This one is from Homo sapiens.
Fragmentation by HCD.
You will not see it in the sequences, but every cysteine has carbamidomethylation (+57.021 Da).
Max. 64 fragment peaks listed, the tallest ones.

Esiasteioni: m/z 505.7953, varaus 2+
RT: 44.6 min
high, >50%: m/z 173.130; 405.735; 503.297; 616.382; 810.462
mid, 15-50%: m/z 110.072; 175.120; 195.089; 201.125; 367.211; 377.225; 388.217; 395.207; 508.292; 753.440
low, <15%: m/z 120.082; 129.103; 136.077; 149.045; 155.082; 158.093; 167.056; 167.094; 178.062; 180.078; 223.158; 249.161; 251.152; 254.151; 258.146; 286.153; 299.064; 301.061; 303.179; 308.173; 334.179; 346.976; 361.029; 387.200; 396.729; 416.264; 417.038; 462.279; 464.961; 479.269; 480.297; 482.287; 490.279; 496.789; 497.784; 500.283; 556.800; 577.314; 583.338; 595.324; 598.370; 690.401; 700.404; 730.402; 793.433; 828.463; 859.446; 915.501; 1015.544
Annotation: 175.120 y1 +R, 303.179 y2 +Q, 416.264 y3 +I, 503.297 y4 +S, 616.382 y5 +L, 753.440 y6 +H, 377.225 y6²⁺, 810.462 y7 +G, 405.735 y7²⁺, 462.279 y8²⁺ +L, 201.125 b2 +SL, 258.146 b3 +G, 395.207 b4 +H, 508.292 b5 +L, 595.324 b6 +S, 158.093 y1-NH3, 286.153 y2-NH3, 598.370 y5-H2O, 793.433 y7-NH3, 396.729 y7-H2O²⁺, 490.279 b5-H2O, 577.314 b6-H2O, 690.401 b7-H2O, 173.130 a2, 367.211 a4, 480.297 a5, 496.789 parent-H2O²⁺, 167.094 internal GH-CO, 195.089 internal GH, 223.158 internal HL-CO, 251.152 internal HL, 308.173 internal LGH, 110.072 H immonium
Possible sequences:
- SLGHLSIQR, probability 99%
Elemental formula: C43H75N15O13
Share of listed intensity explained: 82%
Organism: Homo sapiens
Stretches of unproven order: none